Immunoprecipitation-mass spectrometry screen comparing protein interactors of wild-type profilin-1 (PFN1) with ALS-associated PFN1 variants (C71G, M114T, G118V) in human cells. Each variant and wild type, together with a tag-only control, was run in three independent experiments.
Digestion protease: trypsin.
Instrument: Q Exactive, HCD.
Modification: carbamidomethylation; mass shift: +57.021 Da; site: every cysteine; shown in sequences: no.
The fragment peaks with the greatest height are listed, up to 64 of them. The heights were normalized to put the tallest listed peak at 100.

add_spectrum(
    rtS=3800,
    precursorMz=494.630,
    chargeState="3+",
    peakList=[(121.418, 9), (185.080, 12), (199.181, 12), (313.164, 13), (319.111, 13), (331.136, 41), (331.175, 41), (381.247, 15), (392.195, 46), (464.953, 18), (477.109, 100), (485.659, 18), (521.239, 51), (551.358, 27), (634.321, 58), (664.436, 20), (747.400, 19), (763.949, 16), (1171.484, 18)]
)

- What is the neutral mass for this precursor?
  A neutral mass of 1480.868 Da follows from (m/z − 1.00728) × 3.

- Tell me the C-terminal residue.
  Residue: lysine (K).

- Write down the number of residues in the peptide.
  It has 15 residues.

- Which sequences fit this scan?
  {"APVLVALALIEGGMK": "99%"}

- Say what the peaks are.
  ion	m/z
b4	381.25
y4	392.20
y5	521.24
b6	551.36
y6	634.32
b7	664.44
y7	747.40

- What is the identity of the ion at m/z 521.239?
  The ion y5 accounts for m/z 521.239: the last 5 residues (EGGMK), charge 1+.

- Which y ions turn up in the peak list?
  y4, y5, y6 and y7.